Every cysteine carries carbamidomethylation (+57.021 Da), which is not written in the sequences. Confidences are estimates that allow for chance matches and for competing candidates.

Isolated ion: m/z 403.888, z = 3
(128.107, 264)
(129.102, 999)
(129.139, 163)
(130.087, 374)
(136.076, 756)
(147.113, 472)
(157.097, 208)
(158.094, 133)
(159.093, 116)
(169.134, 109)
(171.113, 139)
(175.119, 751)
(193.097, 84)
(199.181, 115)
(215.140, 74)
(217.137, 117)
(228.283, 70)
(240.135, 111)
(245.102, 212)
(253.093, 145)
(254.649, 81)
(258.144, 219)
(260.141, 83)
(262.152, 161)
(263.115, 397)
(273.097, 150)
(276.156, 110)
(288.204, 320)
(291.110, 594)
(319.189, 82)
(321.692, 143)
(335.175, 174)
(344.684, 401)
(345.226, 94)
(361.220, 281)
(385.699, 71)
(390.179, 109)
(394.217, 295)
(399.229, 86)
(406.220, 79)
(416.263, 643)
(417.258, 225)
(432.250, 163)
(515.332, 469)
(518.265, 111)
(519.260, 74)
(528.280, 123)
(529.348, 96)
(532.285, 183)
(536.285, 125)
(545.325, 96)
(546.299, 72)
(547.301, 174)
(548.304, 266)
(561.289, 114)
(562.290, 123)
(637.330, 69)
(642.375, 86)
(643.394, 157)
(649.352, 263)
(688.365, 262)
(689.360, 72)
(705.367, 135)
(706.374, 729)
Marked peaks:
128.107  a1
129.102  y1-H2O
130.087  y1-NH3
147.113  y1
258.144  y2-H2O
276.156  y2
399.229  b3
406.220  y7++
432.250  y4
519.260  b4-NH3
536.285  b4
561.289  y5
Best match: (+42.01)-LKDHLEGVEK (75%)

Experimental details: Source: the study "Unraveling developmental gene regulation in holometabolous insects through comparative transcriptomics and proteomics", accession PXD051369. Sample species: Bombyx mori. Experimental condition: material: whole animal; time: pupa, day 3 post-pupation; stage: pupa. The proteins underwent trypsin digestion. Instrument: Orbitrap Exploris 480; fragmentation: HCD.